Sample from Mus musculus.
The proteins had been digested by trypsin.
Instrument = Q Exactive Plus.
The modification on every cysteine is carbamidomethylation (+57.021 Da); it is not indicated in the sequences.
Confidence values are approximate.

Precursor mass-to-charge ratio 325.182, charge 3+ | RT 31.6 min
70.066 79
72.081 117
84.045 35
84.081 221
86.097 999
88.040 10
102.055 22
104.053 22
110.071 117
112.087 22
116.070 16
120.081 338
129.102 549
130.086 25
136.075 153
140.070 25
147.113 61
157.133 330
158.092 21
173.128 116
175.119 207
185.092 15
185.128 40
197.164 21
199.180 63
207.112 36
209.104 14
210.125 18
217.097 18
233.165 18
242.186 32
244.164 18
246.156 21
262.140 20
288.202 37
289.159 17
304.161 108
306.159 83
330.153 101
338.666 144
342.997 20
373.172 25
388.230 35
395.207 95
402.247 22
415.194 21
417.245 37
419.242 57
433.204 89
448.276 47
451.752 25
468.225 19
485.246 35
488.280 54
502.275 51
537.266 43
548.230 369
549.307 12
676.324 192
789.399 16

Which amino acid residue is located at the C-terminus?
K (lysine).

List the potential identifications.
ALLEDREK (0.90)

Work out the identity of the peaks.
86.097 is immonium L/I, 129.102 is y1-H2O, 157.133 is a2, 84.081 is immonium K-NH3, 676.324 is y5, 338.666 is y5 2+, 330.153 is y5-NH3 2+, 395.207 is y6 2+, 147.113 is y1, 185.128 is b2, 84.045 is immonium E-H2O, 451.752 is y7 2+, 130.086 is y1-NH3, 112.087 is immonium R-NH3, 102.055 is immonium E, 789.399 is y6, 88.040 is immonium D

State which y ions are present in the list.
y1, y5, y6 and y7.

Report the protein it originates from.
Epidermal growth factor receptor kinase substrate 8-like protein 1 (Eps8l1, Q8R5F8), residues 685 to 692.

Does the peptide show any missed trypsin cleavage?
No cut occurred after R6, so the count is 1.

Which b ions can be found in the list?
b2.